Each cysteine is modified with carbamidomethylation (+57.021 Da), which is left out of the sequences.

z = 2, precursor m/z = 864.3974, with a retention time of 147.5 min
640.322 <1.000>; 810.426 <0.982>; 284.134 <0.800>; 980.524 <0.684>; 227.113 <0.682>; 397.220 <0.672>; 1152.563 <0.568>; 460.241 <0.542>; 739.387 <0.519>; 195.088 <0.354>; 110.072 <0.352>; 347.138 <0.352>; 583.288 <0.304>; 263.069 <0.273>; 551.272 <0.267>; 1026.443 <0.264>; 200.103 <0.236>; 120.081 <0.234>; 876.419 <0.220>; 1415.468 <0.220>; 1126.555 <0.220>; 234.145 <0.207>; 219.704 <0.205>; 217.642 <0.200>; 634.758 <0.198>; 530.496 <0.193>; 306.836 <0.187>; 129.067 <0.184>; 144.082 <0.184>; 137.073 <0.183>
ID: AGAM(+15.99)DNGDGIAVGWLGHA
Probability: 99%
Close rivals: none
Modifications: oxidation on M4
Chemical formula: C73H110N22O25S
Calculated mass: 1726.7733 Da
Mass error: +4.0 ppm
Matched intensity: 69%
Bonds covered: 12 of 17
Stretches of unproven order: A1-G2, D5-N6, G7-D8, G9-I10, H17-A18
Fragment matches:
640.322 <1.000> [y6]; 810.426 <0.982> [y8]; 284.134 <0.800> [y3]; 980.524 <0.684> [y10]; 227.113 <0.682> [y2]; 397.220 <0.672> [y4]; 1152.563 <0.568> [y12]; 460.241 <0.542> [unknown]; 739.387 <0.519> [y7]; 195.088 <0.354> [GH internal]; 110.072 <0.352> [immonium H]; 347.138 <0.352> [b4]; 583.288 <0.304> [y5]; 263.069 <0.273> [M(+15.99)D internal]; 551.272 <0.267> [unknown]; 1026.443 <0.264> [unknown]; 200.103 <0.236> [b3]; 120.081 <0.234> [unknown]; 876.419 <0.220> [unknown]; 1415.468 <0.220> [unknown]; 1126.555 <0.220> [unknown]; 234.145 <0.207> [unknown]; 219.704 <0.205> [unknown]; 217.642 <0.200> [unknown]; 634.758 <0.198> [unknown]; 530.496 <0.193> [unknown]; 306.836 <0.187> [unknown]; 129.067 <0.184> [b2]; 144.082 <0.184> [unknown]; 137.073 <0.183> [unknown]

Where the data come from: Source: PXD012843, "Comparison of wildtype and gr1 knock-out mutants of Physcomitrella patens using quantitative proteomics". Organism(s): Physcomitrium patens. Sample details: material: protonema; treatment: high light; time: 1 h; mixed genotypes: wild type background (plastid roGFP2 sensor line) and gr1 knockout. Enzyme: trypsin. Setup: Q Exactive, HCD.